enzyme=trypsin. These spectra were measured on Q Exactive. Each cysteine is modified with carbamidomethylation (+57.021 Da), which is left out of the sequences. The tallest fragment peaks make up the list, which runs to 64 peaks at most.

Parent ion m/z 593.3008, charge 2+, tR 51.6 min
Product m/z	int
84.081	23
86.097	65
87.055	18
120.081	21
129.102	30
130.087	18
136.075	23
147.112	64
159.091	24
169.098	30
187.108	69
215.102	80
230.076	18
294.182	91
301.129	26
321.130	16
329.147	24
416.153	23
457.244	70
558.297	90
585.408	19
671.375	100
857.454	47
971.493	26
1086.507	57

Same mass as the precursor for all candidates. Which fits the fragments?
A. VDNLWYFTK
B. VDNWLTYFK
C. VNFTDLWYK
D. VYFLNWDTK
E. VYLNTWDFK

Answer: B
Ion types: b and y; matched: 7 for A, 10 for B, 2 for C, 2 for D and 3 for E.

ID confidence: very strong
Marked peaks: 84.081 -> imm(K-NH3), 86.097 -> imm(L/I), 87.055 -> imm(N), 120.081 -> imm(F), 129.102 -> y_1-H2O, 130.087 -> y_1-NH3, 136.075 -> imm(Y), 147.112 -> y_1, 159.091 -> imm(W), 187.108 -> a_2, 215.102 -> b_2, 230.076 -> int. DN, 294.182 -> y_2, 301.129 -> int. NW, 329.147 -> b_3, 416.153 -> int. DNW, 457.244 -> y_3, 558.297 -> y_4, 671.375 -> y_5, 857.454 -> y_6, 971.493 -> y_7, 1086.507 -> y_8